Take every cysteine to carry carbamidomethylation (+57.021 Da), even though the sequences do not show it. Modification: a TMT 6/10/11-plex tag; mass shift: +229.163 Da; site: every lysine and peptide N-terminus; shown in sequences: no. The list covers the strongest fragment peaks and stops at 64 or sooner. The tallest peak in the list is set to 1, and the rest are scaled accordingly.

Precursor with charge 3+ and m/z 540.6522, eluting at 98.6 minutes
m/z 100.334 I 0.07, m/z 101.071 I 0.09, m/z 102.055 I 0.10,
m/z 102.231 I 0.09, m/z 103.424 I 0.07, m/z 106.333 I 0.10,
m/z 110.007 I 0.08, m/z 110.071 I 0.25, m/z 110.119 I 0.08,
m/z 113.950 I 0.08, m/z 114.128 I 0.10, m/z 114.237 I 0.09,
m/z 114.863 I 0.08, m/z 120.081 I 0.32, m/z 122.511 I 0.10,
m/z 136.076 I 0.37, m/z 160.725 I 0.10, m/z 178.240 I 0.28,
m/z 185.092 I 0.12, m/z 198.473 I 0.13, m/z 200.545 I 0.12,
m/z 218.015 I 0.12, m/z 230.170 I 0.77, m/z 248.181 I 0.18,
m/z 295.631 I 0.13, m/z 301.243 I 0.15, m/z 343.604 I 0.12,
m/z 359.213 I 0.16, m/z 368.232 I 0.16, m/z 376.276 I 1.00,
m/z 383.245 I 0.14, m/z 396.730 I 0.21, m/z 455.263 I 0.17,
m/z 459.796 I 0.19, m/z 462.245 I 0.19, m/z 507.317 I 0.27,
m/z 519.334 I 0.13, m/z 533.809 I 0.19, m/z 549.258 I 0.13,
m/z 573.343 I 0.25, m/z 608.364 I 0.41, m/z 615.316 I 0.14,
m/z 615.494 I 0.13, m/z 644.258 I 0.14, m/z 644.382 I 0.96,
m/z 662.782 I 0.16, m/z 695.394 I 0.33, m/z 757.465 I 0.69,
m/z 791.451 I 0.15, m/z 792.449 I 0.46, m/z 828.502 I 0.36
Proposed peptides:
1. EITALAPSTMK (very high, 99%)
Chemical formula: C66[13C]8H128N14[15N]2O21S; Precursor mass error: -1.4 ppm; Intensity explained: 53%; Cleavages seen: 9 of 10
Fragment matches: 102.06 = immonium E | 185.09 = int. PS | 230.17 = cleaved tag | 359.21 = b1 | 376.28 = y1 | 396.73 = y5++ | 507.32 = y2 | 573.34 = b3 | 608.36 = y3 | 644.38 = b4 | 695.39 = y4 | 757.47 = b5 | 792.45 = y5 | 828.50 = b6

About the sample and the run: Organism(s): Felis catus. Recorded for this sample: material: kidney medulla. The digest was prepared with trypsin. These spectra were measured on Orbitrap Fusion Lumos.